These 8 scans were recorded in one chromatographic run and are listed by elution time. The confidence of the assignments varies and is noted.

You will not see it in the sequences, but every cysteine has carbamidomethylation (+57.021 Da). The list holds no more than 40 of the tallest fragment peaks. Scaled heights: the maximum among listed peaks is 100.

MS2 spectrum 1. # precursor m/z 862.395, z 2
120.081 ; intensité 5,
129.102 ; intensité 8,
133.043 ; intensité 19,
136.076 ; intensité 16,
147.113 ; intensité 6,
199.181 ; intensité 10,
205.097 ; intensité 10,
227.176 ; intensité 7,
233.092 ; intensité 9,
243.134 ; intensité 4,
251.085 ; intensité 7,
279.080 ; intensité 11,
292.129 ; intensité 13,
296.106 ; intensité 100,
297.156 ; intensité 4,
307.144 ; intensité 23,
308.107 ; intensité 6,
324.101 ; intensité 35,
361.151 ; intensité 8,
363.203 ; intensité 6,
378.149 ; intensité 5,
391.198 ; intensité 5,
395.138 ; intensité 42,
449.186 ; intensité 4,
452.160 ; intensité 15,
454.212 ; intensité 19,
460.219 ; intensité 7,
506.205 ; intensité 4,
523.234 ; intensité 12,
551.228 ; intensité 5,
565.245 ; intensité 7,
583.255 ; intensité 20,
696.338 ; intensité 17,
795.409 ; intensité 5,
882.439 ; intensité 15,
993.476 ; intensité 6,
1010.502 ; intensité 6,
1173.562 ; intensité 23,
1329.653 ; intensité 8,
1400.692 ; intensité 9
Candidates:
* CYAGVYQSVIEFCK, probability 0.99
Organism: Aliivibrio salmonicida
Assignments:
120.081 ; intensité 5 [F immonium],
129.102 ; intensité 8 [y1-H2O],
133.043 ; intensité 19 [a1],
136.076 ; intensité 16 [Y immonium],
147.113 ; intensité 6 [y1],
199.181 ; intensité 10 [unknown],
205.097 ; intensité 10 [unknown],
227.176 ; intensité 7 [unknown],
233.092 ; intensité 9 [unknown],
243.134 ; intensité 4 [int(IE)],
251.085 ; intensité 7 [unknown],
279.080 ; intensité 11 [unknown],
292.129 ; intensité 13 [int(YQ)],
296.106 ; intensité 100 [a2],
297.156 ; intensité 4 [unknown],
307.144 ; intensité 23 [y2],
308.107 ; intensité 6 [int(FC)],
324.101 ; intensité 35 [b2],
361.151 ; intensité 8 [unknown],
363.203 ; intensité 6 [unknown],
378.149 ; intensité 5 [unknown],
391.198 ; intensité 5 [int(VYQ)],
395.138 ; intensité 42 [b3],
449.186 ; intensité 4 [unknown],
452.160 ; intensité 15 [b4],
454.212 ; intensité 19 [y3],
460.219 ; intensité 7 [unknown],
506.205 ; intensité 4 [unknown],
523.234 ; intensité 12 [a5],
551.228 ; intensité 5 [b5],
565.245 ; intensité 7 [y4-H2O],
583.255 ; intensité 20 [y4],
696.338 ; intensité 17 [y5],
795.409 ; intensité 5 [y6],
882.439 ; intensité 15 [y7],
993.476 ; intensité 6 [y8-NH3],
1010.502 ; intensité 6 [y8],
1173.562 ; intensité 23 [y9],
1329.653 ; intensité 8 [y11],
1400.692 ; intensité 9 [y12]

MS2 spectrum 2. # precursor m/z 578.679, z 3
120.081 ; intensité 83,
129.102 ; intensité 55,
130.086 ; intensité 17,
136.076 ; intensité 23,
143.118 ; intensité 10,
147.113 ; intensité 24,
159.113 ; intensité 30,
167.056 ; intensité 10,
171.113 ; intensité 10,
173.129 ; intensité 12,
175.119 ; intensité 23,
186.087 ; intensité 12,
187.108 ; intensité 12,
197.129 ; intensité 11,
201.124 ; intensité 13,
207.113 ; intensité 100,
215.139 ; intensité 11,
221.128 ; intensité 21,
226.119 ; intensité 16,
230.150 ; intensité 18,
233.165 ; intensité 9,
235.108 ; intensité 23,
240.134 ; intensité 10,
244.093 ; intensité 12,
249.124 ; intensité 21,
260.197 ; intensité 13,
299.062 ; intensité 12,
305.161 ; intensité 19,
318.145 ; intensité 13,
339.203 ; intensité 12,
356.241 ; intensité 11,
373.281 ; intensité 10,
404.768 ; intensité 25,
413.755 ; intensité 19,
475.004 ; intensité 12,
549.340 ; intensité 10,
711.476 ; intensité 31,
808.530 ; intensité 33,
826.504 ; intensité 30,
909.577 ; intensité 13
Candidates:
* SFTFITKTPPAAVLLK, probability 0.90
Organism: Aliivibrio salmonicida
Assignments:
120.081 ; intensité 83 [F immonium],
129.102 ; intensité 55 [y1-H2O],
130.086 ; intensité 17 [y1-NH3],
136.076 ; intensité 23 [unknown],
143.118 ; intensité 10 [int(AV-CO)],
147.113 ; intensité 24 [y1],
159.113 ; intensité 30 [unknown],
167.056 ; intensité 10 [unknown],
171.113 ; intensité 10 [int(AV)],
173.129 ; intensité 12 [unknown],
175.119 ; intensité 23 [unknown],
186.087 ; intensité 12 [unknown],
187.108 ; intensité 12 [unknown],
197.129 ; intensité 11 [int(IT-H2O)],
201.124 ; intensité 13 [unknown],
207.113 ; intensité 100 [a2],
215.139 ; intensité 11 [int(IT)],
221.128 ; intensité 21 [int(FT-CO)],
226.119 ; intensité 16 [unknown],
230.150 ; intensité 18 [int(TK)],
233.165 ; intensité 9 [unknown],
235.108 ; intensité 23 [b2],
240.134 ; intensité 10 [int(PAA)],
244.093 ; intensité 12 [unknown],
249.124 ; intensité 21 [int(FT)],
260.197 ; intensité 13 [y2],
299.062 ; intensité 12 [unknown],
305.161 ; intensité 19 [unknown],
318.145 ; intensité 13 [b3-H2O],
339.203 ; intensité 12 [int(PAAV)],
356.241 ; intensité 11 [y7++],
373.281 ; intensité 10 [y3],
404.768 ; intensité 25 [y8++],
413.755 ; intensité 19 [unknown],
475.004 ; intensité 12 [unknown],
549.340 ; intensité 10 [int(PPAAVL)],
711.476 ; intensité 31 [y7],
808.530 ; intensité 33 [y8],
826.504 ; intensité 30 [unknown],
909.577 ; intensité 13 [y9]

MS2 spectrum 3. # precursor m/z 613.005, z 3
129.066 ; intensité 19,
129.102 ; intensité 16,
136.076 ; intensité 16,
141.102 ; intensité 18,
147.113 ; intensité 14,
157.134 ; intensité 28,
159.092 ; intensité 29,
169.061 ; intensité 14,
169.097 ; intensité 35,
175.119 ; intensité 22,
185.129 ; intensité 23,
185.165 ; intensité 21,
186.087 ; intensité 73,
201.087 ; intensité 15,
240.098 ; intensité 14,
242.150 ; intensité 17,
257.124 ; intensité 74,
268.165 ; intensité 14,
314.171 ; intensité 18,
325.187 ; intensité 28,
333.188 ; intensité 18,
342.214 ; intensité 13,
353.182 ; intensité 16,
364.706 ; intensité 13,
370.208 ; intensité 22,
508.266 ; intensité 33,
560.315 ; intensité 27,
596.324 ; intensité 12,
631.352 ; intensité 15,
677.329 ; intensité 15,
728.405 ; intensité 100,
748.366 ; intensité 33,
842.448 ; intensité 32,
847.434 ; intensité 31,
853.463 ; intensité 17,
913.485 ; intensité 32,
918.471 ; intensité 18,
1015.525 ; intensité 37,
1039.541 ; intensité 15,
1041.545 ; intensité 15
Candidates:
* ANAIIAELQANPANIASR, probability 0.99
Organism: Aliivibrio salmonicida
Assignments:
129.066 ; intensité 19 [unknown],
129.102 ; intensité 16 [unknown],
136.076 ; intensité 16 [unknown],
141.102 ; intensité 18 [int(PA-CO)],
147.113 ; intensité 14 [unknown],
157.134 ; intensité 28 [int(AI-CO)],
159.092 ; intensité 29 [unknown],
169.061 ; intensité 14 [b2-NH3],
169.097 ; intensité 35 [int(PA)],
175.119 ; intensité 22 [y1],
185.129 ; intensité 23 [int(AI)],
185.165 ; intensité 21 [unknown],
186.087 ; intensité 73 [b2],
201.087 ; intensité 15 [int(AE)],
240.098 ; intensité 14 [b3-NH3],
242.150 ; intensité 17 [int(LQ)],
257.124 ; intensité 74 [b3],
268.165 ; intensité 14 [unknown],
314.171 ; intensité 18 [int(IAE)],
325.187 ; intensité 28 [unknown],
333.188 ; intensité 18 [y3],
342.214 ; intensité 13 [a4],
353.182 ; intensité 16 [b4-NH3],
364.706 ; intensité 13 [y7++],
370.208 ; intensité 22 [b4],
508.266 ; intensité 33 [unknown],
560.315 ; intensité 27 [y5],
596.324 ; intensité 12 [unknown],
631.352 ; intensité 15 [y6],
677.329 ; intensité 15 [unknown],
728.405 ; intensité 100 [y7],
748.366 ; intensité 33 [unknown],
842.448 ; intensité 32 [y8],
847.434 ; intensité 31 [unknown],
853.463 ; intensité 17 [unknown],
913.485 ; intensité 32 [y9],
918.471 ; intensité 18 [unknown],
1015.525 ; intensité 37 [unknown],
1039.541 ; intensité 15 [unknown],
1041.545 ; intensité 15 [y10]

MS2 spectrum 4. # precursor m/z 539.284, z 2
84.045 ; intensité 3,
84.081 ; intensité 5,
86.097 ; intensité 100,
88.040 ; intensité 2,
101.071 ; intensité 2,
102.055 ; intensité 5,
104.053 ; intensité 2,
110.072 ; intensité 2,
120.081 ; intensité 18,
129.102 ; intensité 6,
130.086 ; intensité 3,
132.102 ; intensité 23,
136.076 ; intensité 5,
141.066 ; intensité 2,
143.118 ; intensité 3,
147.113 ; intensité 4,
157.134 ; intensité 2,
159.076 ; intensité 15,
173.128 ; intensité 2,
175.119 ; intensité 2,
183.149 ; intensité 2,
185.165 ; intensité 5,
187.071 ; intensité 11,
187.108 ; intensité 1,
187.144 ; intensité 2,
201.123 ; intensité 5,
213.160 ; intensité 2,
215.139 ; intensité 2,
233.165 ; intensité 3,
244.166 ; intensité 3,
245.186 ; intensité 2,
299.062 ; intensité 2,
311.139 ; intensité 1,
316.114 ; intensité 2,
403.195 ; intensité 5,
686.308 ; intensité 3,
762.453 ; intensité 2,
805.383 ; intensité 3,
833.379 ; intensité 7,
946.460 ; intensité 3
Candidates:
* DAEVRDFIL, probability 0.99
Organism: Aliivibrio salmonicida
Assignments:
84.045 ; intensité 3 [E-H2O immonium],
84.081 ; intensité 5 [unknown],
86.097 ; intensité 100 [L/I immonium],
88.040 ; intensité 2 [a1],
101.071 ; intensité 2 [unknown],
102.055 ; intensité 5 [E immonium],
104.053 ; intensité 2 [unknown],
110.072 ; intensité 2 [unknown],
120.081 ; intensité 18 [F immonium],
129.102 ; intensité 6 [unknown],
130.086 ; intensité 3 [unknown],
132.102 ; intensité 23 [y1],
136.076 ; intensité 5 [unknown],
141.066 ; intensité 2 [unknown],
143.118 ; intensité 3 [unknown],
147.113 ; intensité 4 [unknown],
157.134 ; intensité 2 [unknown],
159.076 ; intensité 15 [a2],
173.128 ; intensité 2 [unknown],
175.119 ; intensité 2 [unknown],
183.149 ; intensité 2 [unknown],
185.165 ; intensité 5 [unknown],
187.071 ; intensité 11 [b2],
187.108 ; intensité 1 [unknown],
187.144 ; intensité 2 [unknown],
201.123 ; intensité 5 [unknown],
213.160 ; intensité 2 [unknown],
215.139 ; intensité 2 [unknown],
233.165 ; intensité 3 [unknown],
244.166 ; intensité 3 [unknown],
245.186 ; intensité 2 [y2],
299.062 ; intensité 2 [unknown],
311.139 ; intensité 1 [unknown],
316.114 ; intensité 2 [b3],
403.195 ; intensité 5 [unknown],
686.308 ; intensité 3 [b6],
762.453 ; intensité 2 [y6],
805.383 ; intensité 3 [a7],
833.379 ; intensité 7 [b7],
946.460 ; intensité 3 [b8]

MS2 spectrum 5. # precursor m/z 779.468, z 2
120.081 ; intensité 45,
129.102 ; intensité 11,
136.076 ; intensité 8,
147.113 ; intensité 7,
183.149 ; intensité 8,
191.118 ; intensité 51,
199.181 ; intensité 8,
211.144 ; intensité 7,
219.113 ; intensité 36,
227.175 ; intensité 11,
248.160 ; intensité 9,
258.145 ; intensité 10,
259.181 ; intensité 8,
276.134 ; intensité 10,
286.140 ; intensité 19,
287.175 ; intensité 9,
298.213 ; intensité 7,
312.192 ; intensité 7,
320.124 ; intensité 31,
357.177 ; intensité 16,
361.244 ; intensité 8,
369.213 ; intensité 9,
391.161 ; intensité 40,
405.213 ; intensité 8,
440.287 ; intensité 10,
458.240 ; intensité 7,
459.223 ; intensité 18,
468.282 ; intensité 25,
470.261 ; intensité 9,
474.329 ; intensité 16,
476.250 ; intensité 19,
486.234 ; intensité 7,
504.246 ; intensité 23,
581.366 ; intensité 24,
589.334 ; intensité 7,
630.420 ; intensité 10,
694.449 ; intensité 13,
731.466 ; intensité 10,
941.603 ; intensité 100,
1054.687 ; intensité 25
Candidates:
* AFGDILPLTGVILTK, probability 0.99
Organism: Aliivibrio salmonicida
Assignments:
120.081 ; intensité 45 [F immonium],
129.102 ; intensité 11 [y1-H2O],
136.076 ; intensité 8 [unknown],
147.113 ; intensité 7 [y1],
183.149 ; intensité 8 [int(LP-CO)],
191.118 ; intensité 51 [a2],
199.181 ; intensité 8 [int(IL-CO)],
211.144 ; intensité 7 [int(LP)],
219.113 ; intensité 36 [b2],
227.175 ; intensité 11 [int(IL)],
248.160 ; intensité 9 [y2],
258.145 ; intensité 10 [int(TGV)],
259.181 ; intensité 8 [unknown],
276.134 ; intensité 10 [b3],
286.140 ; intensité 19 [int(GDI)],
287.175 ; intensité 9 [unknown],
298.213 ; intensité 7 [unknown],
312.192 ; intensité 7 [int(PLT)],
320.124 ; intensité 31 [int(FGD)],
357.177 ; intensité 16 [unknown],
361.244 ; intensité 8 [y3],
369.213 ; intensité 9 [int(PLTG)],
391.161 ; intensité 40 [b4],
405.213 ; intensité 8 [unknown],
440.287 ; intensité 10 [unknown],
458.240 ; intensité 7 [unknown],
459.223 ; intensité 18 [unknown],
468.282 ; intensité 25 [int(PLTGV)],
470.261 ; intensité 9 [unknown],
474.329 ; intensité 16 [y4],
476.250 ; intensité 19 [a5],
486.234 ; intensité 7 [b5-H2O],
504.246 ; intensité 23 [b5],
581.366 ; intensité 24 [int(PLTGVI)],
589.334 ; intensité 7 [unknown],
630.420 ; intensité 10 [y6],
694.449 ; intensité 13 [unknown],
731.466 ; intensité 10 [y7],
941.603 ; intensité 100 [y9],
1054.687 ; intensité 25 [y10]

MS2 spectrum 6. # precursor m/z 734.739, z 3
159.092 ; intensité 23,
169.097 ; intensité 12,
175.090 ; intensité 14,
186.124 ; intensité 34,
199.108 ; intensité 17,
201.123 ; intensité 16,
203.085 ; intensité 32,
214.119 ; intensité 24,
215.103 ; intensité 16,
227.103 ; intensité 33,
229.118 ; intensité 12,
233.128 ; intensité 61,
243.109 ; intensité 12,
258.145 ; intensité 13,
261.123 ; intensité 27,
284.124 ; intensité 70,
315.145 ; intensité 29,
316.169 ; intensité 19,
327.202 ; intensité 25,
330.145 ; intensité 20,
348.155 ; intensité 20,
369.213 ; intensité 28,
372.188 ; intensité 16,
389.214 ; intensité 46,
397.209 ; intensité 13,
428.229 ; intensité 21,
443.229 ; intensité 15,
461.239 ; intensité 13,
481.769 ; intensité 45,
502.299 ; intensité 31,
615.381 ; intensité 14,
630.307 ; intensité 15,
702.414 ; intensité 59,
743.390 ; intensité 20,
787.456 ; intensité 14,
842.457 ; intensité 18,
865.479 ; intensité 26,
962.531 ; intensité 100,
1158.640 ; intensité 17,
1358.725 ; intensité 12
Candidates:
* VDFDGAQLKENLESLLVALK, probability 0.50
Assignments:
159.092 ; intensité 23 [unknown],
169.097 ; intensité 12 [unknown],
175.090 ; intensité 14 [unknown],
186.124 ; intensité 34 [unknown],
199.108 ; intensité 17 [unknown],
201.123 ; intensité 16 [unknown],
203.085 ; intensité 32 [unknown],
214.119 ; intensité 24 [unknown],
215.103 ; intensité 16 [b2],
227.103 ; intensité 33 [unknown],
229.118 ; intensité 12 [unknown],
233.128 ; intensité 61 [unknown],
243.109 ; intensité 12 [unknown],
258.145 ; intensité 13 [unknown],
261.123 ; intensité 27 [unknown],
284.124 ; intensité 70 [unknown],
315.145 ; intensité 29 [unknown],
316.169 ; intensité 19 [unknown],
327.202 ; intensité 25 [unknown],
330.145 ; intensité 20 [unknown],
348.155 ; intensité 20 [unknown],
369.213 ; intensité 28 [unknown],
372.188 ; intensité 16 [unknown],
389.214 ; intensité 46 [unknown],
397.209 ; intensité 13 [unknown],
428.229 ; intensité 21 [unknown],
443.229 ; intensité 15 [unknown],
461.239 ; intensité 13 [unknown],
481.769 ; intensité 45 [unknown],
502.299 ; intensité 31 [unknown],
615.381 ; intensité 14 [unknown],
630.307 ; intensité 15 [unknown],
702.414 ; intensité 59 [unknown],
743.390 ; intensité 20 [unknown],
787.456 ; intensité 14 [unknown],
842.457 ; intensité 18 [unknown],
865.479 ; intensité 26 [unknown],
962.531 ; intensité 100 [unknown],
1158.640 ; intensité 17 [unknown],
1358.725 ; intensité 12 [unknown]

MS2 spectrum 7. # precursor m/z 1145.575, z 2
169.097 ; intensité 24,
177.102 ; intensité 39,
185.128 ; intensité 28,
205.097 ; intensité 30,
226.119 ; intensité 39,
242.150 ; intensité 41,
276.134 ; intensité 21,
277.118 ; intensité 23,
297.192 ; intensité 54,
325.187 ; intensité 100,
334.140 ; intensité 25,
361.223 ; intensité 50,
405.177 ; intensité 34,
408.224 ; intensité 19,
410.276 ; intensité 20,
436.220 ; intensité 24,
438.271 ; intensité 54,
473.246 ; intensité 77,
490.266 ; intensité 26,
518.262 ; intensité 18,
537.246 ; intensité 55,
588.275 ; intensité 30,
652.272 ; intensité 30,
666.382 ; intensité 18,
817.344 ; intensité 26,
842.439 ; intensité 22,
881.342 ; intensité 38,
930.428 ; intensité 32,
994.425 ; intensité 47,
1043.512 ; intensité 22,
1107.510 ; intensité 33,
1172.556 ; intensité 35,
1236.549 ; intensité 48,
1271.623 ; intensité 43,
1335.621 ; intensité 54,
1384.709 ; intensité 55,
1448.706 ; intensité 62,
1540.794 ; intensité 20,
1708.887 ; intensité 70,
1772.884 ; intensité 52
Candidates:
* LAGFEPAGVIVEILNDDGSM(ox)AR, probability 0.99
Organism: Aliivibrio salmonicida
Assignments:
169.097 ; intensité 24 [unknown],
177.102 ; intensité 39 [unknown],
185.128 ; intensité 28 [b2],
205.097 ; intensité 30 [unknown],
226.119 ; intensité 39 [int(PAG)],
242.150 ; intensité 41 [b3],
276.134 ; intensité 21 [int(AGF)],
277.118 ; intensité 23 [unknown],
297.192 ; intensité 54 [unknown],
325.187 ; intensité 100 [int(PAGV)],
334.140 ; intensité 25 [int(GFE)],
361.223 ; intensité 50 [unknown],
405.177 ; intensité 34 [int(AGFE)],
408.224 ; intensité 19 [unknown],
410.276 ; intensité 20 [unknown],
436.220 ; intensité 24 [unknown],
438.271 ; intensité 54 [int(PAGVI)],
473.246 ; intensité 77 [y5-CH4SO],
490.266 ; intensité 26 [a5],
518.262 ; intensité 18 [b5],
537.246 ; intensité 55 [y5],
588.275 ; intensité 30 [y6-CH4SO],
652.272 ; intensité 30 [y6],
666.382 ; intensité 18 [unknown],
817.344 ; intensité 26 [y8-CH4SO],
842.439 ; intensité 22 [b9],
881.342 ; intensité 38 [y8],
930.428 ; intensité 32 [y9-CH4SO],
994.425 ; intensité 47 [y9],
1043.512 ; intensité 22 [y10-CH4SO],
1107.510 ; intensité 33 [y10],
1172.556 ; intensité 35 [y11-CH4SO],
1236.549 ; intensité 48 [y11],
1271.623 ; intensité 43 [y12-CH4SO],
1335.621 ; intensité 54 [y12],
1384.709 ; intensité 55 [y13-CH4SO],
1448.706 ; intensité 62 [y13],
1540.794 ; intensité 20 [y15-CH4SO],
1708.887 ; intensité 70 [y17-CH4SO],
1772.884 ; intensité 52 [y17]

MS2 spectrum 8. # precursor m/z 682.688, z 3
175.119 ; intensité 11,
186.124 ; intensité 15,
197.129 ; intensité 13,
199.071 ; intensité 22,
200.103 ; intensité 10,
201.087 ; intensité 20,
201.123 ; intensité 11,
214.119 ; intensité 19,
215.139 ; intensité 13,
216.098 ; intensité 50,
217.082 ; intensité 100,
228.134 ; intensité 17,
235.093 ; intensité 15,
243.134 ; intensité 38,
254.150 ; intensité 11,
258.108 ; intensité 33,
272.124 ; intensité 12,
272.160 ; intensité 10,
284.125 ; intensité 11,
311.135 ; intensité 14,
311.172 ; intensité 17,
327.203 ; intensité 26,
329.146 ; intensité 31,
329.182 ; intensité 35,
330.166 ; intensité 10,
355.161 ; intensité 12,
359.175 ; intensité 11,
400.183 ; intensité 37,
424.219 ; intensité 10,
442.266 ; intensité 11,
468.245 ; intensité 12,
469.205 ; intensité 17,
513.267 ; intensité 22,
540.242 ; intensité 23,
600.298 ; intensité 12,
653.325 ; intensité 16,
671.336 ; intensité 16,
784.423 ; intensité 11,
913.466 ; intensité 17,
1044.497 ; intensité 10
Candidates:
* GAEAALSALEMINVLSQIES, probability 0.99
Organism: Aliivibrio salmonicida
Assignments:
175.119 ; intensité 11 [unknown],
186.124 ; intensité 15 [int(NV-CO)],
197.129 ; intensité 13 [unknown],
199.071 ; intensité 22 [unknown],
200.103 ; intensité 10 [unknown],
201.087 ; intensité 20 [int(AE)],
201.123 ; intensité 11 [int(LS)],
214.119 ; intensité 19 [int(NV)],
215.139 ; intensité 13 [int(LE-CO)],
216.098 ; intensité 50 [int(SQ)],
217.082 ; intensité 100 [y2-H2O],
228.134 ; intensité 17 [int(IN)],
235.093 ; intensité 15 [y2],
243.134 ; intensité 38 [int(LE)],
254.150 ; intensité 11 [int(ALS-H2O)],
258.108 ; intensité 33 [b3],
272.124 ; intensité 12 [int(AEA)],
272.160 ; intensité 10 [int(ALS)],
284.125 ; intensité 11 [unknown],
311.135 ; intensité 14 [b4-H2O],
311.172 ; intensité 17 [int(LSQ-H2O)],
327.203 ; intensité 26 [int(INV)],
329.146 ; intensité 31 [b4],
329.182 ; intensité 35 [int(LSQ)],
330.166 ; intensité 10 [y3-H2O],
355.161 ; intensité 12 [unknown],
359.175 ; intensité 11 [int(MIN)],
400.183 ; intensité 37 [b5],
424.219 ; intensité 10 [unknown],
442.266 ; intensité 11 [int(LSQI)],
468.245 ; intensité 12 [unknown],
469.205 ; intensité 17 [unknown],
513.267 ; intensité 22 [b6],
540.242 ; intensité 23 [unknown],
600.298 ; intensité 12 [b7],
653.325 ; intensité 16 [b8-H2O],
671.336 ; intensité 16 [b8],
784.423 ; intensité 11 [b9],
913.466 ; intensité 17 [b10],
1044.497 ; intensité 10 [b11]

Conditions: Sample species: Aliivibrio salmonicida LFI1238. The study tests whether the fish pathogen Aliivibrio salmonicida LFI1238 can degrade and use chitin despite gene decay in its chitinolytic pathway. Proteomics was done on cultures grown on beta-chitin as the sole carbon source, split into supernatant, cell pellet and substrate-bound fractions, to detect the chitinase and lytic polysaccharide monooxygenases. Protein digestion was performed with trypsin. The peptide ions were fragmented by HCD; the mass spectrometer was Q Exactive.